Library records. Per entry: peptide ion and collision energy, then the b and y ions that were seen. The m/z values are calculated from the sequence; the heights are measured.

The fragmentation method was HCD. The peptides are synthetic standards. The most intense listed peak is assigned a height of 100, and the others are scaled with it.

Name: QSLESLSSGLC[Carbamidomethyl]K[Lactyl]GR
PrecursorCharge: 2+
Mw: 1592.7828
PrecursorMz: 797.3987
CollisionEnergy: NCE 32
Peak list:
175.12 | 91 (y1)
216.10 | 100 (b2)
232.14 | 85 (y2)
329.18 | 90 (b3)
432.26 | 71 (y3)
458.22 | 42 (b4)
468.73 | 62 (y8++)
545.26 | 4 (b5)
568.79 | 6 (y10++)
592.29 | 9 (y4)
745.37 | 11 (b7)
762.39 | 43 (y6)
889.43 | 6 (b9)
1049.54 | 2 (y9)
1419.68 | 11 (b13)
END

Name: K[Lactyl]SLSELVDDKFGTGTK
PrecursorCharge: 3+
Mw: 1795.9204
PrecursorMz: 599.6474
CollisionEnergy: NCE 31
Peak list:
147.11 | 8 (y1)
153.09 | 1 (y3++)
288.16 | 4 (b2)
305.18 | 2 (y3)
369.71 | 100 (y7++)
401.24 | 62 (b3)
488.27 | 18 (b4)
530.26 | 1 (b9++)
590.81 | 6 (y11++)
594.31 | 50 (b10++)
655.34 | 7 (y12++)
698.85 | 66 (y13++)
738.41 | 82 (y7)
798.91 | 56 (y15++)
853.44 | 2 (y8)
968.47 | 1 (y9)
1059.52 | 34 (b9)
END

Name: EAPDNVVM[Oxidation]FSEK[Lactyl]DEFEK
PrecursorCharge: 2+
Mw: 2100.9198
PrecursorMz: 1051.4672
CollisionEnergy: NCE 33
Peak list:
147.11 | 38 (y1)
201.09 | 5 (b2)
298.14 | 100 (b3)
413.17 | 26 (b4)
552.27 | 13 (y4)
END

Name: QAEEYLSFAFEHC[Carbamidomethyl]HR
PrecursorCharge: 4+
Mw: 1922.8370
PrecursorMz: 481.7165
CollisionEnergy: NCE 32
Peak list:
175.12 | 87 (y1)
200.10 | 11 (b2)
305.14 | 36 (y4++)
329.15 | 22 (b3)
369.66 | 8 (y5++)
435.20 | 3 (y10+++)
443.19 | 36 (y6++)
458.19 | 12 (b4)
472.21 | 25 (y3)
478.71 | 100 (y7++)
552.25 | 41 (y8++)
595.76 | 85 (y9++)
609.27 | 83 (y4)
621.25 | 33 (b5)
652.30 | 22 (y10++)
734.34 | 11 (b6)
738.31 | 25 (y5)
821.37 | 6 (b7)
885.38 | 21 (y6)
898.40 | 3 (y14++)
956.42 | 8 (y7)
1103.48 | 2 (y8)
END